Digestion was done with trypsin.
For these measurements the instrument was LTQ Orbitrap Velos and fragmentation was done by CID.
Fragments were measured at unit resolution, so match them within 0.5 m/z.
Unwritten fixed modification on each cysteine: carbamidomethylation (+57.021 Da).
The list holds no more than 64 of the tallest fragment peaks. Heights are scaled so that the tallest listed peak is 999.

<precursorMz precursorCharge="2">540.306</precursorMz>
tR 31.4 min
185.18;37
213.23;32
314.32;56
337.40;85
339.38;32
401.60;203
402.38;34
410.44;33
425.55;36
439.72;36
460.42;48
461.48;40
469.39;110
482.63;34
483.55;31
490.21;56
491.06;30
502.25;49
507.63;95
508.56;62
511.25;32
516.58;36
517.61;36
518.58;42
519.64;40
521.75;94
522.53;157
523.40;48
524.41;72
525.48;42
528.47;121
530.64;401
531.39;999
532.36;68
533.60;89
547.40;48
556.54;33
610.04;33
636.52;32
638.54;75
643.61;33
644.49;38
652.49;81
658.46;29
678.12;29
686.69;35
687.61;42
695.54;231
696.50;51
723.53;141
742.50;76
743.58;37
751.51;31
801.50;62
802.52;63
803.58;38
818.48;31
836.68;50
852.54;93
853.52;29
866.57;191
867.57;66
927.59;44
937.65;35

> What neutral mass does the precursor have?
1078.597 Da, where the mass equals 2 times (m/z − 1.00728).

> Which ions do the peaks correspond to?
b4-H2O = 339.38, y8++ = 469.39, y4 = 524.41, a6 = 528.47, p-H2O++ = 531.39, b6 = 556.54, y5 = 652.49, y6 = 723.53, y7-H2O = 818.48, y7 = 836.68, b9 = 927.59, y8 = 937.65

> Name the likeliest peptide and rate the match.
AATLAQELEK(+6) - 0.98

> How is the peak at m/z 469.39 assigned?
You are looking at y8++ at m/z 469.39, which corresponds to the last 8 residues (TLAQELEK), charge 2+.

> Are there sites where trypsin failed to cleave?
It has none.